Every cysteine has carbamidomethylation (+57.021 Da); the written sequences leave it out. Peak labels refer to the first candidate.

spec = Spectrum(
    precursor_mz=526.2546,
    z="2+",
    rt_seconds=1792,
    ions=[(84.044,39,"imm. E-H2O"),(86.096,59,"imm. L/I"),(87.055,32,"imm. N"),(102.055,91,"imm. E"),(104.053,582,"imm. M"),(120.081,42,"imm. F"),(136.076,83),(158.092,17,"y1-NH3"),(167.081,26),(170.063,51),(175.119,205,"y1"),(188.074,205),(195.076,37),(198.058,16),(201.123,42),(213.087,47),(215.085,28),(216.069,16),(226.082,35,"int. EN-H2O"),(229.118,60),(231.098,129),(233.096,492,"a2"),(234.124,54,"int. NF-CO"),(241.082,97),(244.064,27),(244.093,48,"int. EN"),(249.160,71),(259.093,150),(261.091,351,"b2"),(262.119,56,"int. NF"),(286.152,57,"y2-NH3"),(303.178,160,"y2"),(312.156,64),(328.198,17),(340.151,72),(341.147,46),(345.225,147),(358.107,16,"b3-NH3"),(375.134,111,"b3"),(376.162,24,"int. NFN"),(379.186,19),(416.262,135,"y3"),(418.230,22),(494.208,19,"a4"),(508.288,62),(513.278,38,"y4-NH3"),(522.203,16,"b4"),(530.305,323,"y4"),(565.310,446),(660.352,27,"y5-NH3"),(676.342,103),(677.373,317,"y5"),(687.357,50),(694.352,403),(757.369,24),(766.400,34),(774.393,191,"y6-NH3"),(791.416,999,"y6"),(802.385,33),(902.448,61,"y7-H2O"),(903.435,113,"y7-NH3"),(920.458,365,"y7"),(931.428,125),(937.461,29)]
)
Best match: MENFNIQR
Probability: 0.99
Could also be: -
Mods: none | Calculated monoisotopic mass: 1050.4917 Da | Neutral mass: 1050.495 Da | Order taken from the database: none
Likely also present: EEVEGYGLR, 2+, precursor 526.26. Ions: b2 259.093, y3 345.225, y4 508.288, y5 565.310, y6 694.352

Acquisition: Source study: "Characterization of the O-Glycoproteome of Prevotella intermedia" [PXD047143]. The sample material stems from Prevotella intermedia ATCC 25611 = DSM 20706. Conditions of this sample: strain: ATCC 25611. The digesting enzyme was trypsin. MS/MS acquired on Orbitrap Fusion Lumos.